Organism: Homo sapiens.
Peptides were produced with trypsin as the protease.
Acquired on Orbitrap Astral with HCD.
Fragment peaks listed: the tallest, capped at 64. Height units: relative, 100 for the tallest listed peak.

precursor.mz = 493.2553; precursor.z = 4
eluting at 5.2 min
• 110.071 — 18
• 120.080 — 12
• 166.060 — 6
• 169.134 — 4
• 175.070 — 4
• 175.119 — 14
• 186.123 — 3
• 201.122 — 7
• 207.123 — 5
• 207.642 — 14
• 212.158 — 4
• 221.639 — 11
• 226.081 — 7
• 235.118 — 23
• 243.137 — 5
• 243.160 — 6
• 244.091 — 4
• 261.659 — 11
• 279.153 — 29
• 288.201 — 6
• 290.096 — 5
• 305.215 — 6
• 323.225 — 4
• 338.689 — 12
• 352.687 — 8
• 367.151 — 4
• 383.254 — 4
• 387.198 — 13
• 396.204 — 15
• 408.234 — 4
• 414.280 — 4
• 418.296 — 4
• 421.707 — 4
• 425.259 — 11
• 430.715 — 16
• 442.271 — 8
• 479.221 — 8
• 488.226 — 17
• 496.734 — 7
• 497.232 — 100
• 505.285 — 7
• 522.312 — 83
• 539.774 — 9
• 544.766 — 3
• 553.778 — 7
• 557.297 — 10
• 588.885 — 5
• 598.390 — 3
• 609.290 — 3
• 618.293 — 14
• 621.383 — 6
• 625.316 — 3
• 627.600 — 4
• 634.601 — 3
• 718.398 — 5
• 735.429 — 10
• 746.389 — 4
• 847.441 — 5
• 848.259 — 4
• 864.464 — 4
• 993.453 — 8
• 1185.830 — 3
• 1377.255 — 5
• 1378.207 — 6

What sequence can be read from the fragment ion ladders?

The precursor at m/z 493.2553 with charge 4+ has a neutral mass of 1968.992 Da.

Here is the y series, read from the C-terminus and starting from water plus a proton (19.018):
y1 175.119: +156.101 = R
y2 288.201: +113.082 = L/I
y3 425.259: +137.058 = H
y4 522.312: +97.053 = P
y5 621.383: +99.071 = V
y6 735.429: +114.046 = N
y7 864.464: +129.035 = E
Difference between MH+ and the last y ion: 1105.54 = an open gap

b ladder, starting at 1.007 for a proton, read from the N-terminus:
b1 442.271: +441.264 = H with the terminal +304.21
b2 557.297: +115.026 = D
b(n) 993.453: +436.156 = an open gap

Joining the ladders at b 993.453 and y 864.464: 113.09 = L/I

Partial sequence: (+304.21)-HD[gap 436.156]LENVPHLR. Any L could be I.

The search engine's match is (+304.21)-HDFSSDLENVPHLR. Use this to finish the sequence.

436.156 = FSSD (calculated 436.159)
The whole peptide comes to 1968.998 Da, against 1968.992 measured.

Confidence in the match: firm
Matched peaks: 110.071 -> H immonium; 120.080 -> F immonium; 175.070 -> int SS; 175.119 -> y1; 207.123 -> int PH-CO; 221.639 -> b1++; 226.081 -> int EN-H2O; 235.118 -> int PH; 244.091 -> int EN; 261.659 -> y4++; 279.153 -> b2++; 288.201 -> y2; 290.096 -> int SSD; 305.215 -> intact tag; 352.687 -> b3++; 387.198 -> b4-H2O++; 396.204 -> b4++; 408.234 -> y3-NH3; 414.280 -> a1; 425.259 -> y3; 430.715 -> b5-H2O++; 442.271 -> b1; 488.226 -> b6-H2O++; 497.232 -> b6++; 505.285 -> y4-NH3; 522.312 -> y4; 544.766 -> b7-H2O++; 553.778 -> b7++; 557.297 -> b2; 609.290 -> b8-H2O++; 618.293 -> b8++; 621.383 -> y5; 625.316 -> y11-NH3++; 718.398 -> y6-NH3; 735.429 -> y6; 847.441 -> y7-NH3; 864.464 -> y7; 993.453 -> b6